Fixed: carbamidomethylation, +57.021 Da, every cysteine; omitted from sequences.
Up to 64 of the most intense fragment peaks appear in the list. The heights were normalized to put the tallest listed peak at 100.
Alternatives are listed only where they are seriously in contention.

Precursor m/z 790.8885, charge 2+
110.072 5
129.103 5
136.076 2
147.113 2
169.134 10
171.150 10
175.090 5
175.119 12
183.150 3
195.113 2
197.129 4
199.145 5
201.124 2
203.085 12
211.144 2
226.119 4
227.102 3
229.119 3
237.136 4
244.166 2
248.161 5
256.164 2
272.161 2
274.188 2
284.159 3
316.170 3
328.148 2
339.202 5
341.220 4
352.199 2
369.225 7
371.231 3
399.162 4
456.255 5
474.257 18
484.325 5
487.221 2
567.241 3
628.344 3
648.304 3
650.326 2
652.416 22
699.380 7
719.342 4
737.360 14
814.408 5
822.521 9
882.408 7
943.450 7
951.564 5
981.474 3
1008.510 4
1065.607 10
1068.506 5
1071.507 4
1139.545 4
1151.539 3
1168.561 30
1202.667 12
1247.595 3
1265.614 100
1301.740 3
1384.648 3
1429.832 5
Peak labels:
| m/z | ion |
|---|---|
| 175.090 | a2 |
| 175.119 | y1 |
| 183.150 | int LP-CO |
| 195.113 | int PP |
| 203.085 | b2 |
| 211.144 | int LP |
| 226.119 | int PQ |
| 316.170 | b3 |
| 352.199 | y3-NH3 |
| 369.225 | y3 |
| 456.255 | y4 |
| 567.241 | int PPQED |
| 628.344 | y6 |
| 699.380 | y7 |
| 814.408 | y8 |
| 882.408 | b8 |
| 943.450 | y9 |
| 1071.507 | y10 |
| 1151.539 | y11-NH3 |
| 1168.561 | y11 |
| 1247.595 | y12-H2O |
| 1265.614 | y12 |
Leading candidate: MALPPQEDATASPPR
Confidence: secure
Close rivals: nothing close
Modifications: none; Chemical formula: C67H109N19O23S; Calculated monoisotopic mass: 1579.7664 Da; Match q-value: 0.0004; Organism: Homo sapiens; Neutral mass: 1579.762 Da

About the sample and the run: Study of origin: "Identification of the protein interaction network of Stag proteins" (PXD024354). This sample is of Homo sapiens origin. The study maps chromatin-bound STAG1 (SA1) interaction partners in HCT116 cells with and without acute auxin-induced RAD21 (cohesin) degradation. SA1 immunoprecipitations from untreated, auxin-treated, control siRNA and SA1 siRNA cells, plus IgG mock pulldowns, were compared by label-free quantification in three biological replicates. Sample conditions: strain: HCT116 RAD21-mAID-mClover OsTIR1; material: chromatin-bound protein immunoprecipitate. The proteins were cleaved with trypsin. The mass spectrometer used for acquisition was Q Exactive. Processing: isotope clusters collapsed and converted to charge 1; other peaks left as measured.